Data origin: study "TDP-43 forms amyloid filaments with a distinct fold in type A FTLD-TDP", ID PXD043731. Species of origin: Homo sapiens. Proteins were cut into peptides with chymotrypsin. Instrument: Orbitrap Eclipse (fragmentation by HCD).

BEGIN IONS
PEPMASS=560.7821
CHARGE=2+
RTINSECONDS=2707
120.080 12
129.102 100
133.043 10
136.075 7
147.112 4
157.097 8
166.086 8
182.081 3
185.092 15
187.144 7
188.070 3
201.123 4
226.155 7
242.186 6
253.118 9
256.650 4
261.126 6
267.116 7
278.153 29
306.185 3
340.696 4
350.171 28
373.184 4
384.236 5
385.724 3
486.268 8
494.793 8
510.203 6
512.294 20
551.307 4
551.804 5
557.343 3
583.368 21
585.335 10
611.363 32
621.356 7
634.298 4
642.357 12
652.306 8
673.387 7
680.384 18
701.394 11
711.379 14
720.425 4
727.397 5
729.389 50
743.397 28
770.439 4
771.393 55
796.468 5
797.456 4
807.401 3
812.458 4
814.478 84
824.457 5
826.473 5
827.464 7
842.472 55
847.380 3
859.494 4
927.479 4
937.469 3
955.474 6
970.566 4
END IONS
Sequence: RQVQVC[+57.0215]PSF
Estimated confidence: firm, 99%
Modifications: carbamidomethylation on C6; Elemental formula: C48H77N15O14S; Source protein: BAI1-associated protein 3 (BAIAP3, O94812); Organism: Homo sapiens; Order taken from the database: R1-V3
Interpreted peaks: y1 = 166.086, y2 = 253.118, y3 = 350.171, y4 = 510.203, b3 = 384.236, b4 = 512.294, b4^2 = 256.650, b5 = 611.363, b5^2 = 306.185, b6 = 771.393, b8 = 955.474, b8-H2O = 937.469, a5 = 583.368, a6 = 743.397, a8 = 927.479, Imm-F = 120.080, Imm-C(cam) = 133.043